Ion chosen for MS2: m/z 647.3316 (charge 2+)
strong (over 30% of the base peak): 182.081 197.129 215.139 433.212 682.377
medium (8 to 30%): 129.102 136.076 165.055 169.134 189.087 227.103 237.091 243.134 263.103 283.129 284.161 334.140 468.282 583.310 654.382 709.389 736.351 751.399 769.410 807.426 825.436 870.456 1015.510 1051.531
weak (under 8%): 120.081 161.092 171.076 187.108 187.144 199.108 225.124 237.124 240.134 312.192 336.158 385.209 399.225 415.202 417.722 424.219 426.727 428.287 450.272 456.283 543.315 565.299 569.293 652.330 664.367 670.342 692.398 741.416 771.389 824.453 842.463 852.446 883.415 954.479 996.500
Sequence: PEKIDVSTYIE [90%]
Mods: none
Molecular formula: C58H92N12O21
Mass error: -1.0 ppm
Annotated peaks: 682.377 [b6], 583.310 [b5], 136.076 [imm(Y)], 769.410 [b7], 468.282 [b4], 227.103 [b2], 1015.510 [b9-H2O], 243.134 [y2-H2O], 870.456 [b8], 654.382 [a6], 751.399 [b7-H2O], 450.272 [b4-H2O], 199.108 [a2], 842.463 [a8], 456.283 [int(KIDV)], 426.727 [b8-H2O(2+)], 852.446 [b8-H2O], 565.299 [b5-H2O], 741.416 [a7], 664.367 [b6-H2O], 385.209 [b7(2+)]

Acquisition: The sample derives from Caenorhabditis elegans. Recorded for this sample: strain: syp-4::ha(ie29); gfp::cosa-1(meIs8); genotype: HA-tagged SYP-4, GFP-tagged COSA-1; material: meiotic nuclei from germline; time: young adult (48 hours after L1); medium: peptone-enriched nematode growth medium with E. coli OP50; treatment: bait: anti-HA antibody (SYP-4::HA); extract: anti-HA immunoprecipitation, in-gel digestion. The proteins were cleaved with chymotrypsin.